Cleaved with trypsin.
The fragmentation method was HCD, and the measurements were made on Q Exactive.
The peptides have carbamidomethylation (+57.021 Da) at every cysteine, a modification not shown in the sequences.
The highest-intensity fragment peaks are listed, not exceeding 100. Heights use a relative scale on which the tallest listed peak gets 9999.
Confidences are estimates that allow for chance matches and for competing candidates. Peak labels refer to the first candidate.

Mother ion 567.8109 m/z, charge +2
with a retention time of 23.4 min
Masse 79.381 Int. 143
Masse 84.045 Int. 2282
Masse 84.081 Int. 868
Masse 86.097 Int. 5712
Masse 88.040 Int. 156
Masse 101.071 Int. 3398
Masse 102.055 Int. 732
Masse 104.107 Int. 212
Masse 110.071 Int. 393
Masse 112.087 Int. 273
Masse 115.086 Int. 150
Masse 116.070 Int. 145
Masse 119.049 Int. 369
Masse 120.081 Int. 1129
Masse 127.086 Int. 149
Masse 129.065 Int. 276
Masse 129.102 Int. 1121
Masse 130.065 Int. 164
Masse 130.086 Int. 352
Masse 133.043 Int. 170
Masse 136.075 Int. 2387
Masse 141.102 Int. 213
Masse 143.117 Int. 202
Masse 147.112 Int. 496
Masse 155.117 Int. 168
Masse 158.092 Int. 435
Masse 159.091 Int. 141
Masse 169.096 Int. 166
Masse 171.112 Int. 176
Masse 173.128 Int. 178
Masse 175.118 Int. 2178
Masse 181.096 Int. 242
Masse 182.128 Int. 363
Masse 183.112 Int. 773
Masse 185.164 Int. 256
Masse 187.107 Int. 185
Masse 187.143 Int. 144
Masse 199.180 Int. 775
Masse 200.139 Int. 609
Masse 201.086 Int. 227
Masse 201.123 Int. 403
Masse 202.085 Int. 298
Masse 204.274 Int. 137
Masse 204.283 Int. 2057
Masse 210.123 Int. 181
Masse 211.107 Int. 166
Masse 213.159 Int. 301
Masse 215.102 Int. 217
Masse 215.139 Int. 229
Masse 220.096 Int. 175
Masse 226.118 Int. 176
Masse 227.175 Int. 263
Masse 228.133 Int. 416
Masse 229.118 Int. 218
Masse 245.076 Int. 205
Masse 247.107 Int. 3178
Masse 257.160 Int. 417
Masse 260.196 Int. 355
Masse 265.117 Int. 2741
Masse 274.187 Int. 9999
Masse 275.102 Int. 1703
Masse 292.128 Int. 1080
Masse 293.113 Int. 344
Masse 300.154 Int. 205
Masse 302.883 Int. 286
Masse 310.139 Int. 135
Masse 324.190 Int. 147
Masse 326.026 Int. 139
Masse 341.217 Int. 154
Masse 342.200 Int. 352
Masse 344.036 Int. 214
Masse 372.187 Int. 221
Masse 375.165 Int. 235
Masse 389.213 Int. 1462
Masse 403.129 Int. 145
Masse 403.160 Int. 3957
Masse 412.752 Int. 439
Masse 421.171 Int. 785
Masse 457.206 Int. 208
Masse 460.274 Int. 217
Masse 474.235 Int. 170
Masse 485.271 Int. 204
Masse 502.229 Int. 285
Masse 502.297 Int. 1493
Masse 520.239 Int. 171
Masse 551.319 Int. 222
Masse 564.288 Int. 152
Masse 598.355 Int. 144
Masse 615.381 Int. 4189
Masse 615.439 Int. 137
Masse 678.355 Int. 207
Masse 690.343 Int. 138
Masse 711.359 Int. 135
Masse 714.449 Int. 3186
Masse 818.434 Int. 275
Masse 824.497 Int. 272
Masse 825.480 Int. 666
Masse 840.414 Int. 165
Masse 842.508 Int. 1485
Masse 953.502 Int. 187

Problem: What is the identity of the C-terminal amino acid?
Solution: Arginine, symbol R.

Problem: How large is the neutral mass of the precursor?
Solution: Applying (m/z − 1.00728) × 2 yields 1133.607 Da.

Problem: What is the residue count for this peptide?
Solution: Residues: 9.

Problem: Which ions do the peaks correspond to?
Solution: y1 +R = 175.118, y2 +V = 274.187, y3 +D = 389.213, y4 +L = 502.297, y5 +L = 615.381, y6 +V = 714.449, y7 +Q = 842.508, b2 +EY = 293.113, b3 +Q = 421.171, b4 +V = 520.239, y1-NH3 = 158.092, y2-NH3 = 257.160, y3-NH3 = 372.187, y4-NH3 = 485.271, y5-NH3 = 598.355, y7-H2O = 824.497, y7-NH3 = 825.480, y7-H2O++ = 412.752, b2-H2O = 275.102, b3-H2O = 403.160, b4-H2O = 502.229, a1 = 102.055, a2 = 265.117, int(VL-CO) = 185.164, int(DV-CO) = 187.107, int(LL-CO) = 199.180, int(QV-CO) = 200.139, int(LD-CO) = 201.123, int(VL) = 213.159, int(DV) = 215.102, int(LL) = 227.175, int(QV) = 228.133, int(LD) = 229.118, int(YQ) = 292.128, int(QVL) = 341.217, int(LLD) = 342.200, immonium E-H2O = 84.045, immonium L/I = 86.097, immonium D = 88.040, immonium Q = 101.071, immonium R-NH3 = 112.087, immonium Y = 136.075

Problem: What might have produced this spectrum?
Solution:
#1 EYQVLLDVR | 99%

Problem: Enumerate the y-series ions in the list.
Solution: y1, y2, y3, y4, y5, y6 and y7.

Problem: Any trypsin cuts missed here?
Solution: None present.